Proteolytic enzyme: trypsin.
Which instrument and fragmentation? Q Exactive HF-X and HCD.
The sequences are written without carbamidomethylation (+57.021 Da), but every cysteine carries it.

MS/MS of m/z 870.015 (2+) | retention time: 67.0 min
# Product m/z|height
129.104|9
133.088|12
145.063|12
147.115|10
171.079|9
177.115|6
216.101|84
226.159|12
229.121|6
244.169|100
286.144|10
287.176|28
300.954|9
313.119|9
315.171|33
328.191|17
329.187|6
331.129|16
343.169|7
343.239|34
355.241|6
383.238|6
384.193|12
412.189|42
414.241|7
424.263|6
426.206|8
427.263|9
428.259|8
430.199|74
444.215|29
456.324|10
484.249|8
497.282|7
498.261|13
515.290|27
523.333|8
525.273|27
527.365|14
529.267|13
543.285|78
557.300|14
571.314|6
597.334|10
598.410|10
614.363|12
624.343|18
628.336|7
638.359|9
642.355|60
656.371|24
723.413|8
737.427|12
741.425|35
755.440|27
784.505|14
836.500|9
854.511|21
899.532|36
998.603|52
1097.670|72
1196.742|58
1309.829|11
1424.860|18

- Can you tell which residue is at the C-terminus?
  Lysine, written K.

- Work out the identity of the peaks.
  y1 147.115 | y2 244.169 | y3 343.239 | y4 456.324 | y5 527.365 | y8 784.505 | y9 899.532 | y10 998.603 | y11 1097.670 | y12 1196.742 | y13 1309.829 | y14 1424.860 | b2 145.063 | b3 216.101 | b4 315.171 | b5 430.199 | b6 543.285 | b7 642.355 | b8 741.425 | y1-H2O 129.104 | y2-H2O 226.159 | b5-H2O 412.189 | b6-H2O 525.273 | b7-H2O 624.343 | b8-H2O 723.413 | a4 287.176 | a6 515.290 | a7 614.363 | internal-DI 229.121 | internal-AVD 286.144 | internal-VDI 328.191 | internal-SVAA 329.187 | internal-GAVD 343.169 | internal-VAAL 355.241 | internal-VDIV 427.263

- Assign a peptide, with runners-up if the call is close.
  - SGAVDIVVVDSVAALVPK | 99%

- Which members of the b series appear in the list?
  b2, b3, b4, b5, b6, b7 and b8.

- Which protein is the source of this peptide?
  Protein RecA (recA, A0A1D2LR48, Brochothrix thermosphacta), residues 133 to 150.

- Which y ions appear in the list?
  y1, y2, y3, y4, y5, y8, y9, y10, y11, y12, y13 and y14.

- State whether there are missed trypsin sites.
  Missed sites: 0.